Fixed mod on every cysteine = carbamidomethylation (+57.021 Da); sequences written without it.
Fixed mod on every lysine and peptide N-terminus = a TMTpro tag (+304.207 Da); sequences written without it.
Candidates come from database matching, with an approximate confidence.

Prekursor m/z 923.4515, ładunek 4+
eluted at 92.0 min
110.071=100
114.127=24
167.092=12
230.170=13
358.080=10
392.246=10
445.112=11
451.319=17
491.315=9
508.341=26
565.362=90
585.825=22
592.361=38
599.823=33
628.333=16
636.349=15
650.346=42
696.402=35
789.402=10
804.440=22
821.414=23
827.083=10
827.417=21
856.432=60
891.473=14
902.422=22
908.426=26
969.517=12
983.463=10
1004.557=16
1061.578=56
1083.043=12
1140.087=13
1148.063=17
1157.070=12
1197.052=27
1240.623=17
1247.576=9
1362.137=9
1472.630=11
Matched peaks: y1+ +K (451.319); y2+ +G (508.341); y3+ +G (565.362); y4+ +M (696.402); y5+ +C (856.432); y6+ +I (969.517); b1+ +S (392.246); b2+ +V (491.315); b3+ +T (592.361); b5+ +PD (804.440); b6+ +S (891.473); b7+ +L (1004.557); b8+ +G (1061.578); b9++ +H (599.823); b10++ +T (650.346); b18++ (1083.043); b21+++ +LSN (827.083); NY[Phospho] internal (358.080); SNY[Phospho] internal (445.112); immonium H (110.071); b21+++ M+1 (827.417)
Plausible peptides:
1. SVTPDSLGHTPPARGEEELSNY[Phospho]ICMGGK | low
2. SVTPDSLGHTPPARGEEELS[Phospho]NYICMGGK | low
Positional isomers that this scan does not fully resolve.
Species: Homo sapiens
Observed mass: 3689.777 Da

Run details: Species of origin: Homo sapiens. The sample: strain: Panc 04.03; material: pancreatic cancer cells. Protein digestion was performed with trypsin. Fragmentation was carried out by HCD, with Orbitrap Exploris 480 as the instrument.